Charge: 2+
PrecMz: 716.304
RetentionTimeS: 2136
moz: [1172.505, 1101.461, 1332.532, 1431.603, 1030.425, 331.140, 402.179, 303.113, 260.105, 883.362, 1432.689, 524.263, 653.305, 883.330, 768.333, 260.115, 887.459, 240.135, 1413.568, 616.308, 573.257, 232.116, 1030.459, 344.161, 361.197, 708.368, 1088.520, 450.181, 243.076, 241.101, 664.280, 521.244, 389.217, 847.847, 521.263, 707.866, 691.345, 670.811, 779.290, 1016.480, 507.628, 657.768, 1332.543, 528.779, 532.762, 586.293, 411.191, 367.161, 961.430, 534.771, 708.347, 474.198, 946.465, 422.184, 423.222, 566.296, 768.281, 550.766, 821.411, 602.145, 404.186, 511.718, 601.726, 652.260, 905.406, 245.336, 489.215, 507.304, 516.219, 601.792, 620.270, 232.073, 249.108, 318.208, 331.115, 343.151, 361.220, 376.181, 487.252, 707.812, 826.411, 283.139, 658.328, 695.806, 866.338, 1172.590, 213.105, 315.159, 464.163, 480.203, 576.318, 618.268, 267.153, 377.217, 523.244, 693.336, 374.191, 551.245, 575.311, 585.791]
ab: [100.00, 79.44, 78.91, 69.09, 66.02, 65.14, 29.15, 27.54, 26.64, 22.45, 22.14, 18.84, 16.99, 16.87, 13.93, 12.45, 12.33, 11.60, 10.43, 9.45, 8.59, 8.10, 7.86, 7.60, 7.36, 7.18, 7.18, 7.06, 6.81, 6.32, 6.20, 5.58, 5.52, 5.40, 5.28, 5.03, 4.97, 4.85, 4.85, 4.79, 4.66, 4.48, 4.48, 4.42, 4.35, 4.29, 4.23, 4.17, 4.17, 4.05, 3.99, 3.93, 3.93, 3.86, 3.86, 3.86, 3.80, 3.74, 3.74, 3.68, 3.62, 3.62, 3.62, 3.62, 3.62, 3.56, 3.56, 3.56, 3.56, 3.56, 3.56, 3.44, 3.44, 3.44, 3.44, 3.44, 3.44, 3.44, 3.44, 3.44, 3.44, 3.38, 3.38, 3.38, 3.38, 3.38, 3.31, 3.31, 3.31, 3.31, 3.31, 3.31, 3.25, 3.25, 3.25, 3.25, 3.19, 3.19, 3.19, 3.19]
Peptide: VC(+57.02)AAFDDEYWR 0.99
Mods: carbamidomethylation on C2; Chemical formula: C64H86N16O20S; Calculated mass: 1430.5925 Da; Share of listed intensity explained: 63%; Organism: Caulobacter vibrioides; Order taken from the database: W10-R11
Peak labels:
* 361.197 = y2
* 524.263 = y3
* 653.305 = y4
* 768.333 = y5
* 883.362 = y6
* 1030.425 = y7
* 1101.461 = y8
* 551.245 = y8^2+
* 1172.505 = y9
* 1332.532 = y10
* 260.105 = b2
* 331.140 = b3
* 402.179 = b4
* 664.280 = b6
* 779.290 = b7
* 866.338 = y6-NH3
* 657.768 = y10-H2O^2+
* 232.116 = a2
* 1431.603 = p
* 232.073 = internal C(+57.02)A
* 303.113 = internal C(+57.02)AA
* 450.181 = internal C(+57.02)AAF

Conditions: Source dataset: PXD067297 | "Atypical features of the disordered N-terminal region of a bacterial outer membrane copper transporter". The sample originates from Caulobacter vibrioides NA1000. The sample: strain: NA1000; medium: PYE. The peptides come from proteins digested with trypsin. For these measurements the instrument was timsTOF Pro.